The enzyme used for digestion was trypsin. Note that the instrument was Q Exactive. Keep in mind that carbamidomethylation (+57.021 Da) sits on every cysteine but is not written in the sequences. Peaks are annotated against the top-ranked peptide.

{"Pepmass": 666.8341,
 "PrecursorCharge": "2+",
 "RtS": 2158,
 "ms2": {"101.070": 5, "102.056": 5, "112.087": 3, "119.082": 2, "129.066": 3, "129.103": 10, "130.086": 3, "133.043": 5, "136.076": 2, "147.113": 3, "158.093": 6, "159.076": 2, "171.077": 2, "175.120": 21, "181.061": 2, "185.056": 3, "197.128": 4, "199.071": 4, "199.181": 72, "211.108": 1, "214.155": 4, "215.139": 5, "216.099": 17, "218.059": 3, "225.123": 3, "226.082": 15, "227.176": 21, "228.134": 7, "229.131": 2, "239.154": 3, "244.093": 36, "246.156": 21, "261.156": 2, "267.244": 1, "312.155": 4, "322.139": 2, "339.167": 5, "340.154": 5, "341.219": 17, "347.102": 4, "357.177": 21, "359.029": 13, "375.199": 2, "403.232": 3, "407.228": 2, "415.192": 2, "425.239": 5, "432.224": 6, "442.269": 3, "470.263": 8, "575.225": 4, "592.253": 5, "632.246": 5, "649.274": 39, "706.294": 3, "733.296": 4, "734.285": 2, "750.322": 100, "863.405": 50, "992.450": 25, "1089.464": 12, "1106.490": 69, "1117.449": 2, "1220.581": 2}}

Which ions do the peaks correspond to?
750.322 → y7
199.181 → a2
1106.490 → y10
863.405 → y8
649.274 → y6
244.093 → int. NE
992.450 → y9
227.176 → b2
175.120 → y1
246.156 → y2
357.177 → int. INE
216.099 → int. NE-CO
341.219 → b3
226.082 → int. NE-H2O
1089.464 → y10-NH3
470.263 → b4
228.134 → int. IN
432.224 → y4
158.093 → y1-NH3
592.253 → y5
102.056 → immonium E
339.167 → int. INE-H2O
632.246 → y6-NH3
215.139 → int. IT
133.043 → immonium C(cam)
197.128 → int. IT-H2O
733.296 → y7-NH3
347.102 → int. CGE
575.225 → y5-NH3
218.059 → int. GC
442.269 → a4
112.087 → immonium R-NH3
415.192 → y4-NH3
159.076 → int. TG
229.131 → y2-NH3
375.199 → y3

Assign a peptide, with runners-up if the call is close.
LINEITGCGEAR
Confidence: 99%